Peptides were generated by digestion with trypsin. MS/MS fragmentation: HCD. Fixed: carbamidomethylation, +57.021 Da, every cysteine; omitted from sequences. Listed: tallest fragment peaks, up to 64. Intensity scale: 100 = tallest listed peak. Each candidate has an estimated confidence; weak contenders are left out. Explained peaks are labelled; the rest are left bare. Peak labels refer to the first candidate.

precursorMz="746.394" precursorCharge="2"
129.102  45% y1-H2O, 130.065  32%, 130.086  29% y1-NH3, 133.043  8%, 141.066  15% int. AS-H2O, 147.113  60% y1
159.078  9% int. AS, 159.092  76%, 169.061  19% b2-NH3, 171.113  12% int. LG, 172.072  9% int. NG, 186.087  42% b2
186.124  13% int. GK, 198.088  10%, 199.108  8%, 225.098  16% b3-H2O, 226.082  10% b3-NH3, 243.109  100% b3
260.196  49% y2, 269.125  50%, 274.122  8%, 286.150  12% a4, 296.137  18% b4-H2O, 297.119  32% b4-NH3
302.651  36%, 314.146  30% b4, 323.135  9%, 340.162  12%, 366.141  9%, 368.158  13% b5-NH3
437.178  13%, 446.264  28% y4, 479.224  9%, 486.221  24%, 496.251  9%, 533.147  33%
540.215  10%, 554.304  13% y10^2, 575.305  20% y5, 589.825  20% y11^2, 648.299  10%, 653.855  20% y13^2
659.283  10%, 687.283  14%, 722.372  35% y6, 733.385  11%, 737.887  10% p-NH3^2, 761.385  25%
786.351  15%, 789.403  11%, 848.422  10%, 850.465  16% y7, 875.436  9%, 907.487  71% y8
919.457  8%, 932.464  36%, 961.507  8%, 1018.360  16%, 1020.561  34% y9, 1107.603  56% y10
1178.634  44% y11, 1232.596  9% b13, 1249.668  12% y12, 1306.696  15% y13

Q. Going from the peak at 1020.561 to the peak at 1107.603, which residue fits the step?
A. Difference 87.042, in line with serine (S) (residue mass 87.032).

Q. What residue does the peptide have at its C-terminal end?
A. That is lysine (K).

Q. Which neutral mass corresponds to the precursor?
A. Taking the proton mass 1.00728 off the m/z and then multiplying by 2 gives 1490.773 Da.

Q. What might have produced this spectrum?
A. ANGAASLGKFEGELK
Confidence: almost certain
Probable co-eluting peptide: TPTGEPCCDWVGSGGSGHFVK (3+), giving 199.108: b2, 486.221: b5, 875.436: y9, 932.464: y10, 1018.360: b9